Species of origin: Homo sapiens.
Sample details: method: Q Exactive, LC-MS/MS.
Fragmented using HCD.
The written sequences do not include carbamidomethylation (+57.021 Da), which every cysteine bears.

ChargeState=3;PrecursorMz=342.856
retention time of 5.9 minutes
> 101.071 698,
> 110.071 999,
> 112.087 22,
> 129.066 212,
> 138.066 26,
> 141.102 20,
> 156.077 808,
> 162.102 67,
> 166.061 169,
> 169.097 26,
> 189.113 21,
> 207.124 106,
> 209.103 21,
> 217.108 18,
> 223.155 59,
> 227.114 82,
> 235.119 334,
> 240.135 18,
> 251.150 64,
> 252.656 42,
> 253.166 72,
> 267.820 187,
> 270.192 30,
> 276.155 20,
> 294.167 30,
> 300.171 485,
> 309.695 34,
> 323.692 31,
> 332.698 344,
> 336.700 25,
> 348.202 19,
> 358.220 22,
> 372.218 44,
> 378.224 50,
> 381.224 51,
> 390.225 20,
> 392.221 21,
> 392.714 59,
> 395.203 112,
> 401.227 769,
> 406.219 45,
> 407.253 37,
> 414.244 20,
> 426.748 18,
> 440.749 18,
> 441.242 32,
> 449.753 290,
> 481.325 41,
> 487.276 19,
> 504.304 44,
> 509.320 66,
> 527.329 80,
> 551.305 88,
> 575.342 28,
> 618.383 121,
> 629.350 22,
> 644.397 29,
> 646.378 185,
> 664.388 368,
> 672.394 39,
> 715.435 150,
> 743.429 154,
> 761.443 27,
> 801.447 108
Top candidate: GAPHLRPAAH
How sure: probable, 90%
Modified residues: none; Explained intensity: 79%; Bond coverage: 7 of 9
What each peak is: 101.07 = a2, 110.07 = H immonium, 112.09 = R-17 immonium, 129.07 = b2, 138.07 = y1-18, 141.10 = internal AP-28, 156.08 = y1, 169.10 = internal AP, 207.12 = internal PH-28, 209.10 = y2-18, 223.16 = internal HL-28, 227.11 = y2, 235.12 = internal PH, 240.14 = internal PAA, 251.15 = internal HL, 267.82 = y7^3, 270.19 = internal LR, 276.16 = y5^2, 300.17 = y8^3, 332.70 = y6^2, 348.20 = internal PHL, 392.71 = y7-17^2, 395.20 = y4, 401.23 = y7^2, 407.25 = internal HLR, 441.24 = y8-17^2, 449.75 = y8^2, 504.30 = internal PHLR, 551.31 = y5, 664.39 = y6, 672.39 = internal PHLRPA, 801.45 = y7